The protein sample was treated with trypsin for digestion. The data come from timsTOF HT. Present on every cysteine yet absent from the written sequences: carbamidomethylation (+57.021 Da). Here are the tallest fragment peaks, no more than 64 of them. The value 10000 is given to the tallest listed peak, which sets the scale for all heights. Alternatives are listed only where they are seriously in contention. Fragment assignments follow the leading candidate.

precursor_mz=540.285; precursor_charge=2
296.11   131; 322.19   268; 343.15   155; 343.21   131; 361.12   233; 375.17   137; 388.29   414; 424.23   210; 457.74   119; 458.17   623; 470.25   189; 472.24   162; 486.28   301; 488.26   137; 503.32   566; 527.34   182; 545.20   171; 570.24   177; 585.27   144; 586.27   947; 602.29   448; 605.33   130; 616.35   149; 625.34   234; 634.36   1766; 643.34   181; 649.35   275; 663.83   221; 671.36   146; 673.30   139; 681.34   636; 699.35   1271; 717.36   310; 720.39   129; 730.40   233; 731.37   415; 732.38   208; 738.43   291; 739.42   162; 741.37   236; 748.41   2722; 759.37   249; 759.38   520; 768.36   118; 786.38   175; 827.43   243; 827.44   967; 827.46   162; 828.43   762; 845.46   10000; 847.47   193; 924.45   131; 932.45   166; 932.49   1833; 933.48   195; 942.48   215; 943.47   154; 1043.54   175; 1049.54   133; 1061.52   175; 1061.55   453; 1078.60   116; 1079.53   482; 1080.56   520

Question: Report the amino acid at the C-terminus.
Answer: The residue is lysine (K).

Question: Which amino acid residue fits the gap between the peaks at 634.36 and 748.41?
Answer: Difference 114.05, in line with asparagine (N) (residue mass 114.04).

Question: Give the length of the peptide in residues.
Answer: 9 residues.

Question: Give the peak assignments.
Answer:
- y7, 845.46
- y6, 748.41
- y8, 932.49
- y5, 634.36
- internal PNMDKL, 699.35
- y7-H2O, 827.44
- internal PNMDK, 586.27
- y7-NH3, 828.43
- internal PNMD, 458.17
- y4, 503.32
- y6-NH3, 731.37
- y3, 388.29
- y6-H2O, 730.40
- internal NMD, 361.12
- internal PNM, 343.15
- y5-H2O, 616.35
- y8-H2O 2+, 457.74

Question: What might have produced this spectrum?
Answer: FSPNMDKLK (99%)

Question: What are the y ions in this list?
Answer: y3, y4, y5, y6, y7 and y8.

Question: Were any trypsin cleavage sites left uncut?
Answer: 1, namely after K7.